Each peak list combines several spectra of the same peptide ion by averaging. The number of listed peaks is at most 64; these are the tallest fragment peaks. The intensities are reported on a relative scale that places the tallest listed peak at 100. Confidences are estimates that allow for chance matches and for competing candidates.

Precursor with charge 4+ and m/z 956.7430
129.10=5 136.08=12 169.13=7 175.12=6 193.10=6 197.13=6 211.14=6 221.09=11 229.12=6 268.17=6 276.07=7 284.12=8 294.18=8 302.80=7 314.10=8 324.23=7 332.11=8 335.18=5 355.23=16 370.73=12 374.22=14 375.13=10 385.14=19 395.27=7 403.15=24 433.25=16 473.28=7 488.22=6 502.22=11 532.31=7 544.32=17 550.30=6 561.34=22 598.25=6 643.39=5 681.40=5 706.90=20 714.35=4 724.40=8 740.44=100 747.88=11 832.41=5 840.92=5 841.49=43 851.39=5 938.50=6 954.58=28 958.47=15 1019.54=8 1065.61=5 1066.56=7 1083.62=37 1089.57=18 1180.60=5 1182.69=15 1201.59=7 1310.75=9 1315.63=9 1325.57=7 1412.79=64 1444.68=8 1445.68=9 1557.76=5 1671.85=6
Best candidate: GYIVVDKYQNTNVEGIYAVGDNTGAVELTPVAVAAGR
Estimated confidence: 99%
Other possibilities: none in contention
Modifications: none; Elemental formula: C169H267N45O56; Calculated monoisotopic mass: 3822.9428 Da; Stretches of unproven order: G1-Y2, I3-V4, D6-Y8, T11-V13, E14-G15, I16-T23, G24-A25, A34-G36
Peaks accounted for: Y immonium (136.08); PV-CO internal (169.13); y1 (175.12); a2 (193.10); PV internal (197.13); b2 (221.09); VE internal (229.12); PVA internal (268.17); y8++ (370.73); y4 (374.22); b4 (433.25); y5 (473.28); b5 (532.31); y6 (544.32); y7 (643.39); y8 (740.44); b13++ (747.88); b15-NH3++ (832.41); b15++ (840.92); y9 (841.49); b8 (938.50); y10 (954.58); y11-H2O (1065.61); b9 (1066.56); y11 (1083.62); b10 (1180.60); y12 (1182.69); y14 (1310.75)

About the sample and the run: The sample is from Escherichia coli. Peptide fragmentation: HCD.